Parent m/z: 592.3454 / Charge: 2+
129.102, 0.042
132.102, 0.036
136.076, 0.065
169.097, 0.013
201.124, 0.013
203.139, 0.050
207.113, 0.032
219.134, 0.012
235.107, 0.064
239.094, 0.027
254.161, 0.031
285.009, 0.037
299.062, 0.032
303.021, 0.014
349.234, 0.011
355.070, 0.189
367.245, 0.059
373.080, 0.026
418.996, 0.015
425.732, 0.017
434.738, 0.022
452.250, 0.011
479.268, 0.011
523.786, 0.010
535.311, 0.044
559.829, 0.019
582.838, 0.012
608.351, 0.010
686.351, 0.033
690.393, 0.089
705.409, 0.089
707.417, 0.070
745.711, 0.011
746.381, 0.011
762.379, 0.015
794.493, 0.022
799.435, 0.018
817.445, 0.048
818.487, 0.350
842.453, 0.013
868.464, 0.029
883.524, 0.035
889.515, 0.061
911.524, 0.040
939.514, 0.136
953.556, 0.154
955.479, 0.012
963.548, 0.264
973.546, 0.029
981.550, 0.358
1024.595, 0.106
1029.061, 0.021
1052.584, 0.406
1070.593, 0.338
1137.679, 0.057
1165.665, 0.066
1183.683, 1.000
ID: IPRPPEKYAL
How sure: 99%
Formula: C56H90N14O14 | Theoretical neutral mass: 1182.6761 Da | Share of listed intensity explained: 74% | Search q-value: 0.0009 | Protein: Platelet-activating factor acetylhydrolase IB subunit beta (PAFAH1B1, P43034) | Observed mass: 1182.676 Da | Residues the ladder does not order: P4-E6
Interpreted peaks:
132.10,y1
203.14,y2
817.45,y7
973.55,y8
1070.59,y9
367.25,b3
690.39,b6
818.49,b7
981.55,b8
1052.58,b9
799.44,y7-H2O
349.23,b3-H2O
963.55,b8-H2O
953.56,a8
1024.60,a9
1183.68,precursor
207.11,internal-YA-CO
235.11,internal-YA
254.16,internal-PR
452.25,internal-PPEK
686.35,internal-PPEKYA
136.08,imm. Y

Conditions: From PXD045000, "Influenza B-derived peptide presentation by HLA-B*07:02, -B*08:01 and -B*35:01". This sample is of Homo sapiens origin. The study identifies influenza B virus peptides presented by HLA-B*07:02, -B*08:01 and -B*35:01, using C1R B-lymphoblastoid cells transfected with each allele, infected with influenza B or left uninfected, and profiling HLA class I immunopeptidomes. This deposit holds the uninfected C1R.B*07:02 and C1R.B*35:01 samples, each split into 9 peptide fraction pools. Sample details: strain: C1R.B*07:02; material: B-lymphoblastoid cells; genotype: transfected with HLA-B*07:02; treatment: uninfected; extract: HLA class I peptides immunopurified with W6/32 antibody; fraction: pool 6. Sample preparation did not include digestion with a protease. MS used: Q Exactive.